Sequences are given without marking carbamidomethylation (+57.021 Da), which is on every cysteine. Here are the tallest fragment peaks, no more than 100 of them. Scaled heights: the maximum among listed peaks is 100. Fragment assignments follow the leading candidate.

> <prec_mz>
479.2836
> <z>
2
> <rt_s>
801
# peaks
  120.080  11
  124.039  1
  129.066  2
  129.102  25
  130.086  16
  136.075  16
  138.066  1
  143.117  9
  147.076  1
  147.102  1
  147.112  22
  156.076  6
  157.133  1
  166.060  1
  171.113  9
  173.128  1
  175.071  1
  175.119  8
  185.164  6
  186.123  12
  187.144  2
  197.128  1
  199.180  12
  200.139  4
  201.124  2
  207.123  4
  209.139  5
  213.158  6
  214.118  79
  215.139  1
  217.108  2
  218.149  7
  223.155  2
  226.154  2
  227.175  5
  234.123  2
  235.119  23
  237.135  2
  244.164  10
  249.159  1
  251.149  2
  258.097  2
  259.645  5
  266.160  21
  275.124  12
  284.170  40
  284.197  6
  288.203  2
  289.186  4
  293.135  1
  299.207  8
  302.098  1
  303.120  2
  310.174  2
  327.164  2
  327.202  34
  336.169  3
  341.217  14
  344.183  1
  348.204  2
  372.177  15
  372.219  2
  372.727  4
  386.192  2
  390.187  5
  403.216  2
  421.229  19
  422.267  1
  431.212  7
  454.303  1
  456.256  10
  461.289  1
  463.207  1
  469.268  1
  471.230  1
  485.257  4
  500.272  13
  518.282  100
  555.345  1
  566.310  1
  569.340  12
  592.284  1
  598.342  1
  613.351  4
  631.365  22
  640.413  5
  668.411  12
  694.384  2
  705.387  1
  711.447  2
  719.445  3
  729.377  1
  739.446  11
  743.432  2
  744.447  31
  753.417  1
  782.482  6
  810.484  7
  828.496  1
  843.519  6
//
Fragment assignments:
y1	147.112
y2	284.170
y3	421.229
y4	518.282
y4++	259.645
y5	631.365
y6	744.447
y6++	372.727
y7	843.519
y7++	422.267
b2	214.118
b3	327.202
y1-H2O	129.102
y1-NH3	130.086
y2-H2O	266.160
y3-H2O	403.216
y4-H2O	500.272
a2	186.123
a3	299.207
VL-CO internal	185.164
LI-CO internal	199.180
PH-CO internal	207.123
VL internal	213.158
LI internal	227.175
PH internal	235.119
HH internal	275.124
IPH internal	348.204
PHH internal	372.177
LIPH internal	461.289
IPHH internal	485.257
Match: (carb)-AVLIPHHK
Assignment confidence: confident
Next best: none found
Modifications: carbamylation on the N-terminus
Precursor mass error: -3.1 ppm
Matched intensity: 68%
Bonds covered: 7 of 7

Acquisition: The sample comes from Homo sapiens. Protease used: trypsin. Which fragmentation method? HCD.